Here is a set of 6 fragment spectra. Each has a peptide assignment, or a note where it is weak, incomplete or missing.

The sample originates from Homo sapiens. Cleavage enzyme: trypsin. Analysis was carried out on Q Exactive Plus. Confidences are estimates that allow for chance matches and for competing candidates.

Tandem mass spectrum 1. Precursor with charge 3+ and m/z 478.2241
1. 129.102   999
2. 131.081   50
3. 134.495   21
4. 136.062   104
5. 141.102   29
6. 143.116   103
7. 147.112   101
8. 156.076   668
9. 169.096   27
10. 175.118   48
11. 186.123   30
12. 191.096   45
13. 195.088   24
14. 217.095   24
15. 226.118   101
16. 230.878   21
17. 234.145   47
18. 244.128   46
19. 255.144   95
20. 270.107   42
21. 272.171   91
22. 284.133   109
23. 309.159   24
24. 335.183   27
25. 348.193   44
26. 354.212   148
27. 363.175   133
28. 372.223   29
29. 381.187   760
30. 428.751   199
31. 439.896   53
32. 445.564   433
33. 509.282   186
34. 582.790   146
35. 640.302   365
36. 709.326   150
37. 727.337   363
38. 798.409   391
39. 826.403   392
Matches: {"AVS[Phospho]REDSVKPGAH": "confident, 98%"}
Assigned peaks: 381.187 is y4, 156.076 is y1, 445.564 is p-H3PO4 3+, 826.403 is b8-H3PO4, 640.302 is b6-H3PO4, 727.337 is b7-H3PO4, 509.282 is y5, 354.212 is int(KPGA), 582.790 is y11-H3PO4 2+, 363.175 is y4-H2O, 284.133 is y3, 143.116 is a2, 226.118 is int(PGA), 255.144 is y5 2+, 191.096 is y4 2+, 348.193 is y7 2+

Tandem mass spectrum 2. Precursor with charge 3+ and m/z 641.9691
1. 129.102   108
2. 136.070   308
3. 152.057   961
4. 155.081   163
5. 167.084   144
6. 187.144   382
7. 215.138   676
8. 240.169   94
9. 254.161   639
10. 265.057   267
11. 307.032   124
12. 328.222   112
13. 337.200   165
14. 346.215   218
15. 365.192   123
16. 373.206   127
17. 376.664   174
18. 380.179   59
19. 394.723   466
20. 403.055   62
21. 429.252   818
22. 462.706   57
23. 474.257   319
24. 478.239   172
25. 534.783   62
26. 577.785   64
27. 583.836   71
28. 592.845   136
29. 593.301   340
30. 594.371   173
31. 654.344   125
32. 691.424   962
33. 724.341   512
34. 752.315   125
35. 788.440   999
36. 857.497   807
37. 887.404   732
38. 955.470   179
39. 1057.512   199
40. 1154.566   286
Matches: {"RPHT[Phospho]PTPGIYMGRPTY": "fairly confident, 95%", "RPHTPT[Phospho]PGIYMGRPTY": "doubtful, 5%"}
Same sequence; the site is what is uncertain.
Assigned peaks, assuming the first: 887.404 is y7, 254.161 is b2, 724.341 is y6, 593.301 is y5, 474.257 is b4-H3PO4, 1154.566 is y10, 1057.512 is y9, 376.664 is b6-H2O 2+, 373.206 is b3-H2O, 752.315 is b6-H2O, 577.785 is y10 2+, 380.179 is y3, 462.706 is b8 2+

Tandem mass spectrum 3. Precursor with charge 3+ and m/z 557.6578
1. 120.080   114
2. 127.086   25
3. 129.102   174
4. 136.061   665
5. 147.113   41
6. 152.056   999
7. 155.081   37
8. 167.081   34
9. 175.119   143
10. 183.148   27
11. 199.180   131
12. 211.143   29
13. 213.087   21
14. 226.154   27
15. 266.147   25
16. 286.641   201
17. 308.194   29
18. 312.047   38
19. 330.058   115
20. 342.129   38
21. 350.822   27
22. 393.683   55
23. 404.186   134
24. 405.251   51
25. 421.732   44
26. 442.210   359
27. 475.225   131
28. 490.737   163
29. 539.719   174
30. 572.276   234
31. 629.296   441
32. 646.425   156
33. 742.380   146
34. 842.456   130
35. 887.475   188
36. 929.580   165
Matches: {"KPPPLLPSVLGPAGGDR": "confident, 99%"}
Assigned peaks: 629.296 is y7, 572.276 is y6, 286.641 is y6 2+, 929.580 is b9, 646.425 is b6, 742.380 is y8, 175.119 is y1, 404.186 is y4, 475.225 is y5, 405.251 is int(PPPL), 308.194 is int(PPL), 226.154 is b2

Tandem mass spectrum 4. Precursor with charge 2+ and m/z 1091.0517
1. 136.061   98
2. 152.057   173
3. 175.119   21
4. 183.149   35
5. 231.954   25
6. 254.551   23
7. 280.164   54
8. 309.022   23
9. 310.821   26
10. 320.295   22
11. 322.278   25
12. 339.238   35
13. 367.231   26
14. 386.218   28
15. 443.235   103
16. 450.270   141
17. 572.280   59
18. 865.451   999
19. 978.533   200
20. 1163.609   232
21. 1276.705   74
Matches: {"S[Phospho]LPLGVEELGQLPPVEGPGGR": "confident, 99%"}
Assigned peaks: 865.451 is y9, 1163.609 is y12, 978.533 is y10, 450.270 is b5-H3PO4, 443.235 is y5, 1276.705 is y13, 572.280 is y6, 280.164 is b3-H3PO4, 386.218 is y4, 367.231 is int(PLGV), 175.119 is y1

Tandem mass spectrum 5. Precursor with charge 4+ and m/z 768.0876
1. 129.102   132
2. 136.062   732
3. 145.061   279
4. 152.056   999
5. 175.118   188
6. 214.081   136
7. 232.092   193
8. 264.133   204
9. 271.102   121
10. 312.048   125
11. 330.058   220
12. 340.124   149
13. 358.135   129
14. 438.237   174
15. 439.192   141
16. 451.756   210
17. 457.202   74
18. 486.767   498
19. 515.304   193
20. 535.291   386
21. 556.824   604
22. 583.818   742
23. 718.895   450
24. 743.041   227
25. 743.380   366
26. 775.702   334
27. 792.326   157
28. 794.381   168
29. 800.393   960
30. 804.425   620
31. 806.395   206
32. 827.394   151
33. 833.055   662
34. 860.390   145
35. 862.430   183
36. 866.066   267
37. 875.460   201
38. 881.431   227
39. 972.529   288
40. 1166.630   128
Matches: {"SGSGSVGN[Deamidated]GSSRY[Phospho]S[Phospho]PSQNSPIHHIPSRR": "doubtful, 30%", "SGSGSVGNGSSRYS[Phospho]PSQNS[Phospho]PIHHIPSRR selected as M+1": "doubtful, 10%"}
Assigned peaks, assuming the first: 804.425 is y14-H2O 2+, 556.824 is y9 2+, 145.061 is b2, 451.756 is y7 2+, 232.092 is b3, 515.304 is y4, 175.118 is y1, 214.081 is b3-H2O, 358.135 is b5-H2O, 271.102 is b4-H2O, 457.202 is b6-H2O

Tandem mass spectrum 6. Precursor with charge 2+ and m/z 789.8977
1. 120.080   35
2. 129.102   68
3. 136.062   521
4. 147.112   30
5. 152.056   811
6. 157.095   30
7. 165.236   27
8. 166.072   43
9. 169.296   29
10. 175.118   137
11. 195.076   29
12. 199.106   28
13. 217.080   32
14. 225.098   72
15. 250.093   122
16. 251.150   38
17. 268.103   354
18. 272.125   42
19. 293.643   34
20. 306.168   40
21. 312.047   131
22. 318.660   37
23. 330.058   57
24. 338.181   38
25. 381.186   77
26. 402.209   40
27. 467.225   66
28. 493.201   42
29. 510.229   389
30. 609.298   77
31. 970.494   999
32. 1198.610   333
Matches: {"[Carbamyl]-SHLEVPLEENVNR": "doubtful, 35%"}
Assigned peaks: 970.494 is y8, 510.229 is b4, 268.103 is b2, 1198.610 is y10, 175.118 is y1, 250.093 is b2-H2O, 381.186 is b3, 609.298 is b5, 251.150 is int(HL)